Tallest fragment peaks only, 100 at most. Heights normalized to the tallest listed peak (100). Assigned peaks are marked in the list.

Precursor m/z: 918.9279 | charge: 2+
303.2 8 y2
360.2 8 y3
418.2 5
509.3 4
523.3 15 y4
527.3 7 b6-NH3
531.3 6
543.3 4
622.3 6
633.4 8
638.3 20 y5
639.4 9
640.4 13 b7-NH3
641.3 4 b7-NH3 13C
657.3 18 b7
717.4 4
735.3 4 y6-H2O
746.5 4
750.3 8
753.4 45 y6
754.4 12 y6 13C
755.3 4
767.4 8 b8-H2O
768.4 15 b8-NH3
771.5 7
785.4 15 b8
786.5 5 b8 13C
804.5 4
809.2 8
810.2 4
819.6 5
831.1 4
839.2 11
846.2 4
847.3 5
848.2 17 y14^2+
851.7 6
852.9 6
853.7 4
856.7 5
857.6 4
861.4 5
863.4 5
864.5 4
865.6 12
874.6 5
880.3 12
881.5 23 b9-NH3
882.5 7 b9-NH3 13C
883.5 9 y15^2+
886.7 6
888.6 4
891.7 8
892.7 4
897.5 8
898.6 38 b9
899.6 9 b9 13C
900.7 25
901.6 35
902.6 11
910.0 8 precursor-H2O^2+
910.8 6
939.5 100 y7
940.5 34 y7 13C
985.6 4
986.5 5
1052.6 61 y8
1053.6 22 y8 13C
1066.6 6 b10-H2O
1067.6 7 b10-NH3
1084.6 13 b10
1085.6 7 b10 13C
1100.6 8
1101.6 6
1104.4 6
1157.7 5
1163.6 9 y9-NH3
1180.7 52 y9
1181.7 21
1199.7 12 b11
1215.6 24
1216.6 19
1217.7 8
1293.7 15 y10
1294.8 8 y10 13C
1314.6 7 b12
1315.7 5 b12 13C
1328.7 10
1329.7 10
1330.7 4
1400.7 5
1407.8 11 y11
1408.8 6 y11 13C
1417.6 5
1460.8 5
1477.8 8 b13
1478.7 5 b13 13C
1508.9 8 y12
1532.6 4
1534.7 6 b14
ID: AAGETNLQIWDDYGQR (prob. 0.99)
Modified residues: none | Monoisotopic mass: 1835.8438 Da | Matched intensity: 62% | Bonds covered: 13 of 15 | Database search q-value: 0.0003

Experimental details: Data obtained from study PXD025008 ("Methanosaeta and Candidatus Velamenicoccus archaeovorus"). Recorded for this sample: run type: fraction series; organism: Methanosaeta and Candidatus Velamenicoccus archaeovorus (enrichment culture); material: cells; medium: methanogenic medium with limonene as carbon source; fraction: gel slice 10. Proteolysis: trypsin. Recorded with CID fragmentation (instrument: LTQ Orbitrap Velos). The fragment scans are low resolution (about ±0.5 m/z).